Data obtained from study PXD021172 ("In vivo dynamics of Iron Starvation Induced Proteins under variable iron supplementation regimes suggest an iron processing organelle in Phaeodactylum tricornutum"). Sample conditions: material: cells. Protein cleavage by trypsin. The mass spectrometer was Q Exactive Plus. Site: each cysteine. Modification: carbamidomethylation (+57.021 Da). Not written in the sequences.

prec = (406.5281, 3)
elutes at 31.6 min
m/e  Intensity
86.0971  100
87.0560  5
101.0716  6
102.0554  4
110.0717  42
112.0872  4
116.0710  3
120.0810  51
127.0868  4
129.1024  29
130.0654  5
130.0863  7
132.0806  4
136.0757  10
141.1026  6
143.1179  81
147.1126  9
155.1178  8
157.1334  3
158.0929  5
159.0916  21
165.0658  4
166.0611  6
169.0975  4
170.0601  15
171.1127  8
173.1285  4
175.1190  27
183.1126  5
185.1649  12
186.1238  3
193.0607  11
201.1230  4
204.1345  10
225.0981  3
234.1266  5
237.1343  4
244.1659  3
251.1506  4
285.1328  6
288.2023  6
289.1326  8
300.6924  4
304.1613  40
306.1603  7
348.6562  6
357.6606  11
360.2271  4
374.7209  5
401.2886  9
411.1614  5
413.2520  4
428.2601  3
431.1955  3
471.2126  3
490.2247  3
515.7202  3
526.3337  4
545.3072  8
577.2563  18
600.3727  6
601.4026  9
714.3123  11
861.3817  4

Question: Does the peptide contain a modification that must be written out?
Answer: No reportable modification.

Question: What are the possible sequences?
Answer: GIWFHSADER
Probability: 0.99

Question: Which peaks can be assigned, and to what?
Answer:
86.0971: immonium L/I
102.0554: immonium E
110.0717: immonium H
112.0872: immonium R-NH3
120.0810: immonium F
143.1179: a2
158.0929: y1-NH3
159.0916: immonium W
171.1127: b2
175.1190: y1
225.0981: int(HS)
285.1328: int(FH)
289.1326: y5++
304.1613: y2
348.6562: y6-H2O++
357.6606: y6++
411.1614: int(HSAD)
431.1955: y7++
471.2126: int(WFH)
490.2247: y4
515.7202: y8-NH3++
577.2563: y5
714.3123: y6
861.3817: y7

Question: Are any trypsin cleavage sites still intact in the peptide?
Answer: There are none.

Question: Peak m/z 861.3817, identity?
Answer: The peak at m/z 861.3817 is assigned to y7, which represents the last 7 residues (FHSADER), charge 1+.

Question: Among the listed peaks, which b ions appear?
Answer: b2.